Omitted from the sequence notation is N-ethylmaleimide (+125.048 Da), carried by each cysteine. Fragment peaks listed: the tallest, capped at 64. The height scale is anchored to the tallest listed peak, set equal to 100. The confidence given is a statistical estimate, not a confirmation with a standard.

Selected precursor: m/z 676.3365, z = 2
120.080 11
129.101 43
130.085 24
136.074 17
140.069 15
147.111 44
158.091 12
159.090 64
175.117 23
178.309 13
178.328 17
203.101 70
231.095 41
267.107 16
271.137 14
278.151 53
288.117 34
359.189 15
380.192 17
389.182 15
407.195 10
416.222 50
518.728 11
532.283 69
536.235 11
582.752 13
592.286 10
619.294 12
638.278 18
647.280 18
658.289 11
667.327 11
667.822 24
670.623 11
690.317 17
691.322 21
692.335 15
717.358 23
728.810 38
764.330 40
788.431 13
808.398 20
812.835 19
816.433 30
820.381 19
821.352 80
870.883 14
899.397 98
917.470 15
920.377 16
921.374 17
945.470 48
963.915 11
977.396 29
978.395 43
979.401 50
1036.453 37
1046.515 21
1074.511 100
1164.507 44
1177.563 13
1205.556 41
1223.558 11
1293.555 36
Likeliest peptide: RLFDQGVEEMK [near certain, 99%]
Precursor error: -1.3 ppm
Backbone bonds with an ion: 7 of 10
Neutral mass: 1350.658 Da
Assigned peaks:
  120.080 immonium F
  129.101 y1-H2O
  130.085 y1-NH3
  147.111 y1
  278.151 y2
  359.189 b6^2
  389.182 y3-H2O
  407.195 y3
  532.283 b4
  536.235 y4
  667.327 precursor-H2O^2
  667.822 precursor-NH3^2
  692.335 y6
  717.358 b6
  788.431 a7
  816.433 b7
  820.381 y7
  945.470 b8
  1046.515 a9
  1074.511 b9
  1177.563 y10-H2O
  1205.556 b10

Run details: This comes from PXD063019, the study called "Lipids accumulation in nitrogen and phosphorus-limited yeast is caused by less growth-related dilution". Organisms in this study: Yarrowia lipolytica and Rhodotorula toruloides. Recorded for this sample: strain: IFO0880; material: cells; method: label-free data-dependent acquisition, Orbitrap Fusion Lumos. Protease: trypsin. How were the ions fragmented? By HCD.